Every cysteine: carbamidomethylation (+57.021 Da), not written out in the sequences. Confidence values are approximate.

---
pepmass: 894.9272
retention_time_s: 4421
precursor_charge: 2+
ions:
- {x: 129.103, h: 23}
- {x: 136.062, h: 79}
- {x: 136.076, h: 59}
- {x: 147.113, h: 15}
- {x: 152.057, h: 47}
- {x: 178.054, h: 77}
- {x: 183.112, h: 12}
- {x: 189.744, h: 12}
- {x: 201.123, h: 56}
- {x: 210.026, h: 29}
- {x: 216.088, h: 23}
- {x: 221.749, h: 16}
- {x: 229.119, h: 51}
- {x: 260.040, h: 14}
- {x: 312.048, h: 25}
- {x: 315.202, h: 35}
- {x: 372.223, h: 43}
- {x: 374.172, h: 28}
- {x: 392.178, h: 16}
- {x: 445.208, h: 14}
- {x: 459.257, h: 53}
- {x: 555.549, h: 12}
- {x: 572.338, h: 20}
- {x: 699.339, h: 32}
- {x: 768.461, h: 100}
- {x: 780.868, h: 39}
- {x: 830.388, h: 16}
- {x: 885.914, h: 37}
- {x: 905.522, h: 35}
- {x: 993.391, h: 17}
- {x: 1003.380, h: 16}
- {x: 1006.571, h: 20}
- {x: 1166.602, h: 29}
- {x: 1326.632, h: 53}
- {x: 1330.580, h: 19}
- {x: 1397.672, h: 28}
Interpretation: EVYACCTHPVLSGPAK (confident)
Monoisotopic mass: 1787.8335 Da
Explained intensity: 68%
Cleavages seen: 12 of 15
From protein: Ribose-phosphate pyrophosphokinase (prs, P65236)
Protein positions: 251-266
Measured neutral mass: 1787.840 Da
Fragment ions:
m/z 129.103: y1-H2O+
m/z 136.076: imm Y
m/z 147.113: y1+
m/z 201.123: a2+
m/z 229.119: b2+
m/z 315.202: y3+
m/z 372.223: y4+
m/z 374.172: b3-H2O+
m/z 392.178: b3+
m/z 445.208: b4-H2O+
m/z 459.257: y5+
m/z 572.338: y6+
m/z 699.339: y13++
m/z 768.461: y8+
m/z 780.868: y14++
m/z 885.914: p-H2O++
m/z 905.522: y9+
m/z 1003.380: b8-H2O+
m/z 1006.571: y10+
m/z 1166.602: y11+
m/z 1326.632: y12+
m/z 1330.580: b11+
m/z 1397.672: y13+

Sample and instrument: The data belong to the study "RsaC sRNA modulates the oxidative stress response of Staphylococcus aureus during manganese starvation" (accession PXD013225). The analysed material came from Staphylococcus aureus. Recorded for this sample: material: cytoplasmic proteins; method: label-free nanoLC-MS/MS. Peptides were generated by digestion with trypsin.